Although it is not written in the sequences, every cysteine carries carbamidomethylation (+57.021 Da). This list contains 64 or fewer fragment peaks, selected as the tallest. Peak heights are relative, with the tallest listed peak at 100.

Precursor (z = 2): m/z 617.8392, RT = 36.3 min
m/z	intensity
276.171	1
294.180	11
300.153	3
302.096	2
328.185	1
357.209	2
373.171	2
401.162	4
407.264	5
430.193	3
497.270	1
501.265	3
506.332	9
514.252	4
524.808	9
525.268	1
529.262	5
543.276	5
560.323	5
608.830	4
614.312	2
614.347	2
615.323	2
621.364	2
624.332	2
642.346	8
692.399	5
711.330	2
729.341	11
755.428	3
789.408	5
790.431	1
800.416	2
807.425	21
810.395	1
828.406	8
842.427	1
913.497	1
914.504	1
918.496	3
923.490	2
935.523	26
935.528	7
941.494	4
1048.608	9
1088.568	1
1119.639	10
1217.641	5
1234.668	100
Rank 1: DALKDADVLFK, near certain
Elemental formula: C56H91N13O18; Monoisotopic mass: 1233.6605 Da; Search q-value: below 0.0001; Protein's organism: Caulobacter vibrioides; Measured neutral mass: 1233.664 Da
Fragment ions:
276.171	1	y2-H2O
294.180	11	y2
300.153	3	b3
302.096	2	internal DAD
328.185	1	internal DVL
357.209	2	unassigned
373.171	2	unassigned
401.162	4	unassigned
407.264	5	y3
430.193	3	internal KDAD
497.270	1	unassigned
501.265	3	unassigned
506.332	9	y4
514.252	4	unassigned
524.808	9	y9²⁺
525.268	1	b5-H2O
529.262	5	unassigned
543.276	5	b5
560.323	5	y10²⁺
608.830	4	precursor-H2O²⁺
614.312	2	b6
614.347	2	unassigned
615.323	2	unassigned
621.364	2	y5
624.332	2	unassigned
642.346	8	unassigned
692.399	5	y6
711.330	2	b7-H2O
729.341	11	b7
755.428	3	unassigned
789.408	5	y7-H2O
790.431	1	unassigned
800.416	2	a8
807.425	21	y7
810.395	1	b8-H2O
828.406	8	b8
842.427	1	unassigned
913.497	1	a9
914.504	1	a9 iso1
918.496	3	y8-NH3
923.490	2	b9-H2O
935.523	26	y8
935.528	7	unassigned
941.494	4	b9
1048.608	9	y9
1088.568	1	b10
1119.639	10	y10
1217.641	5	unassigned
1234.668	100	precursor

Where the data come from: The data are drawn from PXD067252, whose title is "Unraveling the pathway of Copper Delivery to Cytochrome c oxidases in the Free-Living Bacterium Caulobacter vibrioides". The sample comes from Caulobacter vibrioides NA1000. Conditions of this sample: strain: NA1000; material: whole cells. Enzyme: trypsin. The instrument used was timsTOF Pro.